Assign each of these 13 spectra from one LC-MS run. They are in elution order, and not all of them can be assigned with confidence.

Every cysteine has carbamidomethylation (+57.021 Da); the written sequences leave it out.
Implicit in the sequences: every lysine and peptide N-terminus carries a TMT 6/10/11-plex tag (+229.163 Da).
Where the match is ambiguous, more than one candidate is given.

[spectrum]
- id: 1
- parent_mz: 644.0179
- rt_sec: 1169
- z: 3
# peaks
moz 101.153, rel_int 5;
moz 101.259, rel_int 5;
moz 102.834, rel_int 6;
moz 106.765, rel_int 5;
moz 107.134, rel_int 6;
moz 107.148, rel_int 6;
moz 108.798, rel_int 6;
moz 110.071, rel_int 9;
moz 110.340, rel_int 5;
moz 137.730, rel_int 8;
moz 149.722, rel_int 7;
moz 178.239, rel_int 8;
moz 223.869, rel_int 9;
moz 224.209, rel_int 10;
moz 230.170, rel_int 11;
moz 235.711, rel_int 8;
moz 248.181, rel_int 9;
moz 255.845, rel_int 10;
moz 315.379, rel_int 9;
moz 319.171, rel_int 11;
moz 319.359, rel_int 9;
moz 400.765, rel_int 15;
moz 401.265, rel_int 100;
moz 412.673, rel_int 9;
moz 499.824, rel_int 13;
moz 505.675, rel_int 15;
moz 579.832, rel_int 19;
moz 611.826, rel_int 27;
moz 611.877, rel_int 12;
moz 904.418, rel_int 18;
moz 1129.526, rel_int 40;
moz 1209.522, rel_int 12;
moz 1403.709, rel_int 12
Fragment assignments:
319.171: y3+
904.418: y9+
1129.526: y11+
401.265: b3++
230.170: tag ion
Possible identities:
1) KVDPQPQSTGDGSR, probability 60%
Observed mass: 1929.032 Da

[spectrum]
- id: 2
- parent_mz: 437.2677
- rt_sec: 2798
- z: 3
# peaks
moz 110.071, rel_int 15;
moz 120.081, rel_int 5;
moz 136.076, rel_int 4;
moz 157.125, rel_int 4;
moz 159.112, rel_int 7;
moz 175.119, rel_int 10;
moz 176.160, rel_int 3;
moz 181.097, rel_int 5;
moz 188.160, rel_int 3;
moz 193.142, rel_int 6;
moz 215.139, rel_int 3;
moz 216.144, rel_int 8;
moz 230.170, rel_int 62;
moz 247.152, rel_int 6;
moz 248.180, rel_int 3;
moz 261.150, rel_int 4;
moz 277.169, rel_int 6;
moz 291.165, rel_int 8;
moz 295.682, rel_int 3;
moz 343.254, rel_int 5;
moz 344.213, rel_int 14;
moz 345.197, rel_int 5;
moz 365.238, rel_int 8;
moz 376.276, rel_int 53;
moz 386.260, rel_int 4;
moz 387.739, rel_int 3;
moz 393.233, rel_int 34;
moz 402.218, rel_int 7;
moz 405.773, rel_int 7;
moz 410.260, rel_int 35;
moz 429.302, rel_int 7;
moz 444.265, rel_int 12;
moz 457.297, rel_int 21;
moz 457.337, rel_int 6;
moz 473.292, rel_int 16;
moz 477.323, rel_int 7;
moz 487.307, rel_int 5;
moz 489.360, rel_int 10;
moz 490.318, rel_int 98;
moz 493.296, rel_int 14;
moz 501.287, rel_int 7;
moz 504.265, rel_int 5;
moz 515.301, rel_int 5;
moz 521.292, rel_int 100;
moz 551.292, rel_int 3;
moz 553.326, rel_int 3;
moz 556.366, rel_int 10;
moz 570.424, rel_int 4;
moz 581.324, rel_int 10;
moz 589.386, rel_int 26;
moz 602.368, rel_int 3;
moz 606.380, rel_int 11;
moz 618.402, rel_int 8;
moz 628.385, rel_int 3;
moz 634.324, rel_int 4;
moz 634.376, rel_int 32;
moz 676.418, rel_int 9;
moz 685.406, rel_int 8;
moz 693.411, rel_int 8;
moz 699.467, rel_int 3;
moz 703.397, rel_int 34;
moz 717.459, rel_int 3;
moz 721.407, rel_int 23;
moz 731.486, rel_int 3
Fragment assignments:
376.276: y1+
490.318: y2+
589.386: y3+
676.418: y4+
393.233: b1+
521.292: b2+
634.376: b3+
721.407: b4+
473.292: y2-NH3+
504.265: b2-NH3+
703.397: b4-H2O+
365.238: a1+
493.296: a2+
606.380: a3+
693.411: a4+
136.076: immonium Y
230.170: tag ion
Possible identities:
1) YQLSVNK, probability 99%
Modifications: only the fixed ones
Explained intensity: 62%
Protein match: Fibrinogen beta chain (FGB, A0ABI7Z0Z5)
Observed mass: 1308.781 Da

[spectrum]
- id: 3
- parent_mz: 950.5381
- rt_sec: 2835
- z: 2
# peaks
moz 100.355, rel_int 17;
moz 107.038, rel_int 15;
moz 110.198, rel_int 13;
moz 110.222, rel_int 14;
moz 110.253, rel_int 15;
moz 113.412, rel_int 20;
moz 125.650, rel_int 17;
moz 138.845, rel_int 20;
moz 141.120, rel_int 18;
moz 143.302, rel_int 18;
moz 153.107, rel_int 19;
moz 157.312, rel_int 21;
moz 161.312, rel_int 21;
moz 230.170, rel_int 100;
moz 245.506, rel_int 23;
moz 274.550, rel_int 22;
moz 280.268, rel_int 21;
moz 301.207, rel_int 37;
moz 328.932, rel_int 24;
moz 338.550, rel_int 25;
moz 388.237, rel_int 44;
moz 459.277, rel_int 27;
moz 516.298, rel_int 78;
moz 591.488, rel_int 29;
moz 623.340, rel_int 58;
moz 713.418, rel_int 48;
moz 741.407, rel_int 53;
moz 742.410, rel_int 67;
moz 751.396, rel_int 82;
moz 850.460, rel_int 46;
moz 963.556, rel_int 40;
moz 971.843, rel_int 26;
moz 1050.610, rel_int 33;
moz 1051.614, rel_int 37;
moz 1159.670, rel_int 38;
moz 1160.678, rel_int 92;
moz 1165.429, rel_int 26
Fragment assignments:
623.340: y3+
751.396: y4+
850.460: y5+
963.556: y6+
1159.670: y8+
301.207: b1+
388.237: b2+
459.277: b3+
516.298: b4+
741.407: b6+
1050.610: b9+
713.418: a6+
230.170: tag ion
1051.614: b9+ iso1
Possible identities:
1) ASAGPQPVLVQSCK, probability 99%
Modifications: only the fixed ones
Explained intensity: 55%
Protein match: Talin 1 (TLN1, A0ABI7X3Y4)
Observed mass: 1899.062 Da

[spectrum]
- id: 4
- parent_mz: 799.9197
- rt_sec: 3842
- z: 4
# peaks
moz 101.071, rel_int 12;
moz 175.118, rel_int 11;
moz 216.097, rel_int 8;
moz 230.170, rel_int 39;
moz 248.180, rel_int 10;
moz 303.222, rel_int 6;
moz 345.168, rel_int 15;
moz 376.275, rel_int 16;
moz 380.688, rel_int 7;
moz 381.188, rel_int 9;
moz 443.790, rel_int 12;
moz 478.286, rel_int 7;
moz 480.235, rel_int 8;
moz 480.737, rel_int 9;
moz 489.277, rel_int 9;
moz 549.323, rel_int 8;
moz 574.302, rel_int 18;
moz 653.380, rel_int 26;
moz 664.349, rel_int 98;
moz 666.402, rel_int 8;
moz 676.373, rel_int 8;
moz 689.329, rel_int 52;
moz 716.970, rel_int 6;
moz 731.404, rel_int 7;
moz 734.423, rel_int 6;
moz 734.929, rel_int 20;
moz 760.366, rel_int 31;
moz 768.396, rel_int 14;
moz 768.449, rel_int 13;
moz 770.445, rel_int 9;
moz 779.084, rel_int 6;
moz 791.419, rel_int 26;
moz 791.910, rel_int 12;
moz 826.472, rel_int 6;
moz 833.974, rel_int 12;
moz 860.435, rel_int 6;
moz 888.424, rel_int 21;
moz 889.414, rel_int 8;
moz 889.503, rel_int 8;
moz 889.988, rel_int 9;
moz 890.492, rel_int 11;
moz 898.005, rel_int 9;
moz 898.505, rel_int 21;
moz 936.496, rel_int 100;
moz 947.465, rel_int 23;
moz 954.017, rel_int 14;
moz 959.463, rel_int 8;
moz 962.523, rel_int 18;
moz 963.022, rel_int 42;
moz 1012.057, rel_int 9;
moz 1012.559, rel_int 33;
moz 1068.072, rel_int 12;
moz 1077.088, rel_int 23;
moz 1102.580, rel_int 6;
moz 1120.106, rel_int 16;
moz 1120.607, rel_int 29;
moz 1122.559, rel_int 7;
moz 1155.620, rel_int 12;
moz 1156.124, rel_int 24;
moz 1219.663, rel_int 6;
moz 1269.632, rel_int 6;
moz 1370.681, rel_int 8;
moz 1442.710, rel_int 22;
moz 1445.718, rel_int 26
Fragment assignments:
175.118: y1+
489.277: y4+
731.404: y6+
734.423: y10++
833.974: y12++
898.005: y13++
962.523: y14++
1012.057: y15++
574.302: b3+
689.329: b4+
760.366: b5+
888.424: b6+
959.463: b7+
954.017: y14-NH3++
860.435: a6+
101.071: immonium Q
230.170: tag ion
Possible identities:
1) DTQDAQASQVEQQAHLKELESQVR, probability 99%
Modifications: only the fixed ones
Explained intensity: 26%
Protein match: Ribosome receptor lysine/proline rich domain-containing protein (RRBP1, A0ABI7VW46)
Observed mass: 3195.650 Da

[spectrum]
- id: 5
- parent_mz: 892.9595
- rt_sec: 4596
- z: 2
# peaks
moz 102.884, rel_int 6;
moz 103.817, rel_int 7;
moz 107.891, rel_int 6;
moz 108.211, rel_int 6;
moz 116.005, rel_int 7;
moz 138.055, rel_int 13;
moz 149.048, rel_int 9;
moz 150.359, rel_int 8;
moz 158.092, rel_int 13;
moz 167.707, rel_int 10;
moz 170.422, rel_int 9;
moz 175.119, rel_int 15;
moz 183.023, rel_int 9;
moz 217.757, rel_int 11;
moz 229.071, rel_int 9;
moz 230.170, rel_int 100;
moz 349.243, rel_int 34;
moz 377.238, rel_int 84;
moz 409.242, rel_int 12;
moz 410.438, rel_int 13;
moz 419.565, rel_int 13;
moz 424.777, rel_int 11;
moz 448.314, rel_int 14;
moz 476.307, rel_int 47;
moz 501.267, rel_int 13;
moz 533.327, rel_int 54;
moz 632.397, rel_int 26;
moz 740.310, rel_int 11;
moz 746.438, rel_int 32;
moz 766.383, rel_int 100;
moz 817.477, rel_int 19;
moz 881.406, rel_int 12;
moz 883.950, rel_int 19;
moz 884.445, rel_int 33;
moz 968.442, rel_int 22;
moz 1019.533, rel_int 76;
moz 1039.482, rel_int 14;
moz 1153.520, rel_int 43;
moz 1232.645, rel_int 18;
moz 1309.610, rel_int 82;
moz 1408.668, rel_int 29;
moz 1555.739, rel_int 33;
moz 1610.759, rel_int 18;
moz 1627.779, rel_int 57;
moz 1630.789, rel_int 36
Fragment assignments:
175.119: y1+
766.383: y7+
881.406: y8+
968.442: y9+
1039.482: y10+
1153.520: y11+
1309.610: y13+
1408.668: y14+
377.238: b1+
476.307: b2+
533.327: b3+
632.397: b4+
746.438: b5+
817.477: b6+
1019.533: b8+
1232.645: b10+
158.092: y1-NH3+
349.243: a1+
448.314: a2+
883.950: prec-H2O++
884.445: prec-NH3++
230.170: tag ion
Possible identities:
1) FVGVNASDVNYSAGR, probability 99%
Modifications: only the fixed ones
Explained intensity: 73%
Protein match: Enoyl reductase (ER) domain-containing protein (ZADH2, A0ABI7X6B2)
Observed mass: 1783.904 Da

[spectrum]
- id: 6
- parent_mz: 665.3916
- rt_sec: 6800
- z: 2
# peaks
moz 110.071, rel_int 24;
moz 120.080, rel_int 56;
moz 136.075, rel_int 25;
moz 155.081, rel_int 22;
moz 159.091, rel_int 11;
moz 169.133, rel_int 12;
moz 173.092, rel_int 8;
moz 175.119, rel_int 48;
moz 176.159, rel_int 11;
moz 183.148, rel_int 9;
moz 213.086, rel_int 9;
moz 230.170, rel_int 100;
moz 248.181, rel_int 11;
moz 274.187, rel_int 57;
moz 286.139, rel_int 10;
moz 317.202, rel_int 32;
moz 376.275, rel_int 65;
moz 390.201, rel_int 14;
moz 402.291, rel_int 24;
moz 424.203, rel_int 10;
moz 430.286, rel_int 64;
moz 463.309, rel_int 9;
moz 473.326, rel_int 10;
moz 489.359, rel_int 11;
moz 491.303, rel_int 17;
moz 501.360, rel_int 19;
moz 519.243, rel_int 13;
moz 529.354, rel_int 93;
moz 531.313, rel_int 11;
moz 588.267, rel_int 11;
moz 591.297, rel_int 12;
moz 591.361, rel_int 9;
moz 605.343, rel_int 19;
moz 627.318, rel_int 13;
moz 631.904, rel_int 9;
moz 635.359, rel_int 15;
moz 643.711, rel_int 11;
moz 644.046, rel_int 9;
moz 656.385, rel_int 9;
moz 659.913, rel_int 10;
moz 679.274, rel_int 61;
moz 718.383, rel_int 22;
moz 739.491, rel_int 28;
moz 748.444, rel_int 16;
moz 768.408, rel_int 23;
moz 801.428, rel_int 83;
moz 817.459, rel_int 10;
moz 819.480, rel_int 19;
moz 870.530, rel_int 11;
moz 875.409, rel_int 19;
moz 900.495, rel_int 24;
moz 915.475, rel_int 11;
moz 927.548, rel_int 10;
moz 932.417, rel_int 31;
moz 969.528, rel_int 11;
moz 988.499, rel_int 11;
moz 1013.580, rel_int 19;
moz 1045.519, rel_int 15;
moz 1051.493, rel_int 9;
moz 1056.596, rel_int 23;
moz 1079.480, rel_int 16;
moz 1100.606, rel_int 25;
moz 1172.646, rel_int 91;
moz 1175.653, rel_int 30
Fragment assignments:
175.119: y1+
274.187: y2+
591.297: y5+
801.428: y7+
900.495: y8+
1013.580: y9+
317.202: b1+
430.286: b2+
529.354: b3+
739.491: b5+
870.530: b6+
927.548: b7+
1056.596: b8+
402.291: a2+
501.360: a3+
656.385: prec-H2O++
286.139: int GEV
627.318: int PLMGEV
230.170: tag ion
Possible identities:
1) SLVPLMGEVR, probability 99%
Modifications: only the fixed ones
Explained intensity: 44%
Protein match: Agmatinase (AGMAT, A0ABI7ZF12)
Observed mass: 1328.769 Da
Probably mixed in: IYELAAGGTAVGTGLNTR (3+, m/z 665.04): b3+ 635.359, y7+ 718.383, b4+ 748.444, b5+ 819.480

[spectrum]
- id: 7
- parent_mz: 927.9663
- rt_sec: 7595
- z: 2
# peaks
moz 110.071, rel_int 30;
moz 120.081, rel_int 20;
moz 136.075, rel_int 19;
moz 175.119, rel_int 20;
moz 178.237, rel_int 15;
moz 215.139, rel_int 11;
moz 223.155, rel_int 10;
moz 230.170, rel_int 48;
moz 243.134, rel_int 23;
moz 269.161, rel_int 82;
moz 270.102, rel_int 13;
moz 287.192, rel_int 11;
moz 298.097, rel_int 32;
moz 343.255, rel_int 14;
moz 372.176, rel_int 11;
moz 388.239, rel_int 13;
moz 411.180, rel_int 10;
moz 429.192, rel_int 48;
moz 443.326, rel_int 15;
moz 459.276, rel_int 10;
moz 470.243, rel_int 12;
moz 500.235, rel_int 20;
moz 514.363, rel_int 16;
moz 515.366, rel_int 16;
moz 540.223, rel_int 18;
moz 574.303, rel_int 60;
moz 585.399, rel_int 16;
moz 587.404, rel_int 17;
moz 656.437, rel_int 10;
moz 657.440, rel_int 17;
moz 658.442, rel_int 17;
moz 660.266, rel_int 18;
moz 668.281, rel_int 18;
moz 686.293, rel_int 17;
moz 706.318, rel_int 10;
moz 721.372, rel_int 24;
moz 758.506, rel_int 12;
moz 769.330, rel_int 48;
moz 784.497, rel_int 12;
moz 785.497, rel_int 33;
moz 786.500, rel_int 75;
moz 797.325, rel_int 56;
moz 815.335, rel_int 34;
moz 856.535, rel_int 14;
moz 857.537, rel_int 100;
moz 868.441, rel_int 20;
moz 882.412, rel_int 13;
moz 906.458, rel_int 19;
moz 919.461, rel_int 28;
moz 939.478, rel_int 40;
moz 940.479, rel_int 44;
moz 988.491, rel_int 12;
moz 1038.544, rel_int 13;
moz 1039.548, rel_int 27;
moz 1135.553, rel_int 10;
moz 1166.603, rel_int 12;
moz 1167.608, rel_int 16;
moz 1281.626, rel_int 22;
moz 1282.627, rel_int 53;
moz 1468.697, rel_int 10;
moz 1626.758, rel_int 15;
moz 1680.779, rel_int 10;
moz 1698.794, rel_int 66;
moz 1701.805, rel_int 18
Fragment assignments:
175.119: y1+
1281.626: y10+
287.192: b1+
388.239: b2+
459.276: b3+
574.303: b4+
721.372: b5+
868.441: b6+
939.478: b7+
1038.544: b8+
1166.603: b9+
120.081: immonium F
136.075: immonium Y
230.170: tag ion
940.479: b7+ iso1
1167.608: b9+ iso1
Possible identities:
1) GTADFFAVQYYTSR, probability 99%
Modifications: only the fixed ones
Explained intensity: 25%
Protein match: Glucosylceramidase beta 3 (gene/pseudogene) (GBA3, A0ABI7ZG03)
Observed mass: 1853.918 Da

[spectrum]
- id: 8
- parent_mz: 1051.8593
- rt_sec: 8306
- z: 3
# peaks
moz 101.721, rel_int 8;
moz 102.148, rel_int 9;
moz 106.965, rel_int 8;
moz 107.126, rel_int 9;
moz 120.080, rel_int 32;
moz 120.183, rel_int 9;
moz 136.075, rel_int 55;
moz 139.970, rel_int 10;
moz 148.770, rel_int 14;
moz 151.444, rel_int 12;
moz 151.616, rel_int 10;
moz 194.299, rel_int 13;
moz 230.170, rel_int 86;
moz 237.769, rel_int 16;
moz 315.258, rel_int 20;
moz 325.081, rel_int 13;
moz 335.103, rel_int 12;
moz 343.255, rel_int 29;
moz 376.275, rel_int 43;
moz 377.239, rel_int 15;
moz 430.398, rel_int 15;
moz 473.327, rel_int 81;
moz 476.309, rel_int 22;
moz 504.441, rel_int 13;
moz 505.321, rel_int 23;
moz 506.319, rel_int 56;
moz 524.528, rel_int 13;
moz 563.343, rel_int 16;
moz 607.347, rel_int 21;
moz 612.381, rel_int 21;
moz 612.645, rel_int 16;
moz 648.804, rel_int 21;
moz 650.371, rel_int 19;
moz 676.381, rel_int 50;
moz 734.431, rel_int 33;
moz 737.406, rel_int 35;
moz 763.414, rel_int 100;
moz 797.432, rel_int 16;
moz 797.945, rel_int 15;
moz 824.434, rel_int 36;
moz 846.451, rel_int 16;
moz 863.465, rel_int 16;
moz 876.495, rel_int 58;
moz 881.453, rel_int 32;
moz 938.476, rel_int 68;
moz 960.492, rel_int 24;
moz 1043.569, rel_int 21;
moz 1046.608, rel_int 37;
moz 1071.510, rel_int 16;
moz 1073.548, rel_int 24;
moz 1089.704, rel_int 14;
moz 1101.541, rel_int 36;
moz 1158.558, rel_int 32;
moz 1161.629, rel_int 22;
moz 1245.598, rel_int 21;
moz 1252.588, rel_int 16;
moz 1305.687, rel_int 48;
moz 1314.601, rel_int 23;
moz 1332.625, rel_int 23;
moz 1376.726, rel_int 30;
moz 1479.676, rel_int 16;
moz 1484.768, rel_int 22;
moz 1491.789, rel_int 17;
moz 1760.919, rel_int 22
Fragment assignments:
376.275: y1+
505.321: y2+
676.381: y4+
763.414: y5+
876.495: y6+
1046.608: y8+
1161.629: y9+
1305.687: y11+
1376.726: y12+
1252.588: y25++
377.239: b1+
476.309: b2+
563.343: b3+
650.371: b4+
737.406: b5+
824.434: b6+
881.453: b7+
938.476: b8+
1101.541: b9+
1158.558: b10+
1245.598: b11+
1332.625: b12+
1479.676: b13+
1314.601: b12-H2O+
1073.548: a9+
120.080: immonium F
136.075: immonium Y
230.170: tag ion
Possible identities:
1) FVSSSSGGYGSSFAGGLAGSDGLLSGNEK, probability 99%
Modifications: only the fixed ones
Explained intensity: 60%
Protein match: IF rod domain-containing protein (KRT19, A0ABI7Z384)
Observed mass: 3152.556 Da

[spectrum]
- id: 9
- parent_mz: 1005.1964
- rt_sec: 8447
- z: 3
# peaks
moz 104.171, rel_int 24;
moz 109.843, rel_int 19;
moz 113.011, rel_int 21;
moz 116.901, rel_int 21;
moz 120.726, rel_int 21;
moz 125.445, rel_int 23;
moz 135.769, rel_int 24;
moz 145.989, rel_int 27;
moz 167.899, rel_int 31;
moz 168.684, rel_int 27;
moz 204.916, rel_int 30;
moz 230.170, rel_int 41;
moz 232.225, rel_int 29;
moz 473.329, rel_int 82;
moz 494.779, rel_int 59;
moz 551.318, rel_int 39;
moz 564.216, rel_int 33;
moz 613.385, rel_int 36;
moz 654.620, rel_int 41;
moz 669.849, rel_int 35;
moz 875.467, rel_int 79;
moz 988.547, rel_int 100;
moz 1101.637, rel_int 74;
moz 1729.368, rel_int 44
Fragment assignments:
473.329: y2+
875.467: b6+
988.547: b7+
1101.637: b8+
613.385: y4-CH4SO+
230.170: tag ion
Possible identities:
1) SQTESLLISGYALNCVVGSQGM(ox)PK, probability 60%
Observed mass: 3012.567 Da

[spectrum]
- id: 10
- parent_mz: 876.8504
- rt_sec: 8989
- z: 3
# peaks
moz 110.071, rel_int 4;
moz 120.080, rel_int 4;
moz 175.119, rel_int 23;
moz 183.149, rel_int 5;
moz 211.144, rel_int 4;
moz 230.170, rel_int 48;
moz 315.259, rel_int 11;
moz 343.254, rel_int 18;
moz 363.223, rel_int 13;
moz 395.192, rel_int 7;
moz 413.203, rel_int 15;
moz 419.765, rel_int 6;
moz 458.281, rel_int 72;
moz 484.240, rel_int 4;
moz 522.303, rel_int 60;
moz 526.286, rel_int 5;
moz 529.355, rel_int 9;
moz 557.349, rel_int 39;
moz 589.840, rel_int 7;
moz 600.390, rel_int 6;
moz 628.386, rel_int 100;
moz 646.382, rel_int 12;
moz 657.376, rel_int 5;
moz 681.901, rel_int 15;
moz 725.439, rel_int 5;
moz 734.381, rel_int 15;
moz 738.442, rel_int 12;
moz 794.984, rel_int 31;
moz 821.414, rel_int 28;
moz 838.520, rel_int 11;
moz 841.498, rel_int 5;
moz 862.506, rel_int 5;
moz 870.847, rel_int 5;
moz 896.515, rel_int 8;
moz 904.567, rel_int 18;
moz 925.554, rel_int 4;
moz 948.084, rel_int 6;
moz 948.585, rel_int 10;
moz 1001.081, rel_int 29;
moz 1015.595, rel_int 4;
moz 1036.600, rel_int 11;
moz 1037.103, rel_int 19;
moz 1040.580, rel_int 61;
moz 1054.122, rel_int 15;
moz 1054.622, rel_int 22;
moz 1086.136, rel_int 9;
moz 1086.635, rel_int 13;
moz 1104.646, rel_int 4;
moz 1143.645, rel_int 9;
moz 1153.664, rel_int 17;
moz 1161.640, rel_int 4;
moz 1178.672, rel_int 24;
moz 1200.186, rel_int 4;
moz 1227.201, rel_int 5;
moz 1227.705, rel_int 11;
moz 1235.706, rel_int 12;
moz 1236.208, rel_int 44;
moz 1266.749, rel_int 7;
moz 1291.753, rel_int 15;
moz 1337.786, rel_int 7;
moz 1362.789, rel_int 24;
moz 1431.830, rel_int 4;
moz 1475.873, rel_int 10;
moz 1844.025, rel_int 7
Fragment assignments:
175.119: y1+
522.303: y4+
734.381: y6+
821.414: y7+
1178.672: y8+
589.840: y8++
1291.753: y9+
646.382: y9++
1362.789: y10+
681.901: y10++
1475.873: y11+
738.442: y11++
794.984: y12++
1001.081: y16++
1036.600: y17++
1086.136: y18++
1143.645: y19++
343.254: b1+
458.281: b2+
557.349: b3+
628.386: b4+
725.439: b5+
838.520: b6+
925.554: b7+
1040.580: b8+
1153.664: b9+
1266.749: b10+
1337.786: b11+
904.567: b13++
948.084: b14++
1054.122: b16++
1104.646: b17++
1227.705: b19++
1161.640: y8-NH3+
315.259: a1+
529.355: a3+
600.390: a4+
870.847: prec-H2O+++
183.149: int PI-CO
211.144: int PI
413.203: int PISD
526.286: int PISDI
657.376: int KSPD
120.080: immonium F
230.170: tag ion
948.585: b14++ iso1
1037.103: y17++ iso1
1054.622: b16++ iso1
1086.635: y18++ iso1
Possible identities:
1) LDVAPISDIIAIKSPDTFVR, probability 99%
Modifications: only the fixed ones
Explained intensity: 87%
Protein match: Electron transfer flavoprotein subunit alpha, mitochondrial (ETFA, A0ABI7Y222)
Observed mass: 2627.529 Da

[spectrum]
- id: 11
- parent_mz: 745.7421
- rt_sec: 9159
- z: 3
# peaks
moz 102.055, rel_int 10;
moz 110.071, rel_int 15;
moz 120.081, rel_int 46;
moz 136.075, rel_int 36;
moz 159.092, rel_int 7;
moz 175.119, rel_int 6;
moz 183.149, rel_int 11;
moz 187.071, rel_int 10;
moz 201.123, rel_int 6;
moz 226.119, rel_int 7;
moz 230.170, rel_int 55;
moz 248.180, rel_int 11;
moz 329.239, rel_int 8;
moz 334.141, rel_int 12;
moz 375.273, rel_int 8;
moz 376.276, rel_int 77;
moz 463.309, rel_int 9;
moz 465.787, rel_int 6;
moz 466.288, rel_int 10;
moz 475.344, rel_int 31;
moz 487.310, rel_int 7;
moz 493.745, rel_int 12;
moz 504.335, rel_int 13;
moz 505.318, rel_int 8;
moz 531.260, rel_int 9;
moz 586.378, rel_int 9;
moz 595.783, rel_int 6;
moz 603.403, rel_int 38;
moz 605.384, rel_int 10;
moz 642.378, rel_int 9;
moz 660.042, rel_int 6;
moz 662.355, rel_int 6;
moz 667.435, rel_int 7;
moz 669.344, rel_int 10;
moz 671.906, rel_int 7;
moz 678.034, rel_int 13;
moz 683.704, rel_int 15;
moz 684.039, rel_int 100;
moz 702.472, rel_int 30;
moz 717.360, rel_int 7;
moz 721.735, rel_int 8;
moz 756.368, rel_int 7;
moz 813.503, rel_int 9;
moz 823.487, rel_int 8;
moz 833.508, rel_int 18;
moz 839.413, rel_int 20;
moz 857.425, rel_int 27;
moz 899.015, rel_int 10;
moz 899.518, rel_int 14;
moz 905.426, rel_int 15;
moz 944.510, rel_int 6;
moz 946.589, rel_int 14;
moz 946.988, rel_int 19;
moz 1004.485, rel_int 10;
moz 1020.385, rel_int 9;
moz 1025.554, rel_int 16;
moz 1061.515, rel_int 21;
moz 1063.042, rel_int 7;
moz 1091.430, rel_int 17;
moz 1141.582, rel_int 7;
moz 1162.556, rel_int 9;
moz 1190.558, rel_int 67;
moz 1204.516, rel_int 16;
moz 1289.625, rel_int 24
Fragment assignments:
376.276: y1+
475.344: y2+
603.403: y3+
702.472: y4+
833.508: y5+
946.589: y6+
669.344: b3+
857.425: b5+
1004.485: b6+
1061.515: b7+
1190.558: b8+
1289.625: b9+
586.378: y3-NH3+
839.413: b5-H2O+
1162.556: a8+
187.071: int GE
334.141: int FGE
102.055: immonium E
120.081: immonium F
136.075: immonium Y
230.170: tag ion
Possible identities:
1) EYFSTFGEVLMVQVK, probability 99%
Modifications: only the fixed ones
Explained intensity: 53%
Protein match: TAR DNA-binding protein 43 (TARDBP, A0ABI8AKF2)
Observed mass: 2234.204 Da

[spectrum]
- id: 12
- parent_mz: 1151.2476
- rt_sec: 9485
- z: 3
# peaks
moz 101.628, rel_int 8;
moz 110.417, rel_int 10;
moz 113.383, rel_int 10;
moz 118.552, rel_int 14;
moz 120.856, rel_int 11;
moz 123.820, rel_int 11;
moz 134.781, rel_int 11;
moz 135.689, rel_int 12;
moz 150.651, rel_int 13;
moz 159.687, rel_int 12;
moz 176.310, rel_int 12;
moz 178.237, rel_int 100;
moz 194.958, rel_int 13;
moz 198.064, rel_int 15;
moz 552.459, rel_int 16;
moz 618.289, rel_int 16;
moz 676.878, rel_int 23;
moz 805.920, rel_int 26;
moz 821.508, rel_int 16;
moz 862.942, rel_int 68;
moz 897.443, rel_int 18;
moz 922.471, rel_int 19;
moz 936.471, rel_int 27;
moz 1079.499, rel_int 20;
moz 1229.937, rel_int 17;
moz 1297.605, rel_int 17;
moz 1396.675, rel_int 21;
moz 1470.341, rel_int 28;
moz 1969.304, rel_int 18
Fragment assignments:
1079.499: y10+
1297.605: y12+
1396.675: y13+
676.878: b8++
805.920: b10++
862.942: b11++
936.471: b12++
Possible identities:
1) SKDVVDYSEENFAIVFAAMGVNMETAR, probability 90%
Modifications: only the fixed ones
Explained intensity: 33%
Protein match: V-type proton ATPase subunit B, brain isoform (PGM1, A0ABI7ZMF7)
Observed mass: 3450.721 Da

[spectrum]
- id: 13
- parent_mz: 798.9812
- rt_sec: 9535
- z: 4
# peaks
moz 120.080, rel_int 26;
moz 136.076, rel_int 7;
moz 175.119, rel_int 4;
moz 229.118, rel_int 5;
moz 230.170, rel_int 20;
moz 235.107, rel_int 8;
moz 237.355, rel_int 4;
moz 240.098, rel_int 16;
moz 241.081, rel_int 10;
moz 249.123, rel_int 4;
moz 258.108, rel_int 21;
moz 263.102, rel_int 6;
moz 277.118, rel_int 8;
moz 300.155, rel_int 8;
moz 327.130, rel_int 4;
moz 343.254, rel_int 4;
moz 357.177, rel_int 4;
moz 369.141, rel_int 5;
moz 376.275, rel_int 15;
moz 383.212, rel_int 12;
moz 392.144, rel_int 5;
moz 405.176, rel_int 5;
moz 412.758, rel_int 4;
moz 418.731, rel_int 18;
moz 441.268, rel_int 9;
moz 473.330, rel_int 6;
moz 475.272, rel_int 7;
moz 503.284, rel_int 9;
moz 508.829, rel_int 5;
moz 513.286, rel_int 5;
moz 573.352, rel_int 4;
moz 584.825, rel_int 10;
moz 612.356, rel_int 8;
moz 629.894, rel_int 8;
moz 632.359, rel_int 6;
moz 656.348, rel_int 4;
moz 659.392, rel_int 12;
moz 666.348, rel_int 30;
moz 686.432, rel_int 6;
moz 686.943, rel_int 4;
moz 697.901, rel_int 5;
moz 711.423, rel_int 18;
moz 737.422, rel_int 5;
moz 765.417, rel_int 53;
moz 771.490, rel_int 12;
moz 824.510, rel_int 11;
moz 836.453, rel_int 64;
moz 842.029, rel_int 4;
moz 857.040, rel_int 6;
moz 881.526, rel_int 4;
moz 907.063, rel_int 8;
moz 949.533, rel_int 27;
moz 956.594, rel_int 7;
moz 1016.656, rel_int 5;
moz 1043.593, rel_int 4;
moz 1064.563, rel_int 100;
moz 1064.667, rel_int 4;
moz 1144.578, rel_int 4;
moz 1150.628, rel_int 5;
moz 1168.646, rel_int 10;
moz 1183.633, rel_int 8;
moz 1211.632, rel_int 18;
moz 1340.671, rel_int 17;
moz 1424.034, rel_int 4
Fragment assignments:
376.275: y1+
659.392: y4+
1016.656: y5+
508.829: y5++
573.352: y6++
629.894: y7++
686.432: y8++
771.490: y10++
907.063: y13++
956.594: y14++
513.286: b3+
612.356: b4+
711.423: b5+
824.510: b6+
881.526: b7+
1168.646: b10+
1150.628: b10-H2O+
230.170: tag ion
Possible identities:
1) APDVVIGADTIVTIGGLILEKPADK, probability 99%
Modifications: only the fixed ones
Explained intensity: 22%
Protein match: Acetylserotonin O-methyltransferase like (ASMTL, A0ABI7VV43)
Observed mass: 3191.896 Da

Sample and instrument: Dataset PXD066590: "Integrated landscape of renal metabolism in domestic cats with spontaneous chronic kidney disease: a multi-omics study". The sample under study is from Felis catus. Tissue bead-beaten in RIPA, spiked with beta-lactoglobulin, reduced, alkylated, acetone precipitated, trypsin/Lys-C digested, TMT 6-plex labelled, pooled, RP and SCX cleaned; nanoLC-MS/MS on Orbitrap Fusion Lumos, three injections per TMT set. Sample conditions: material: kidney medulla. The peptides come from proteins digested with trypsin. Measurements were performed with Orbitrap Fusion Lumos as the instrument.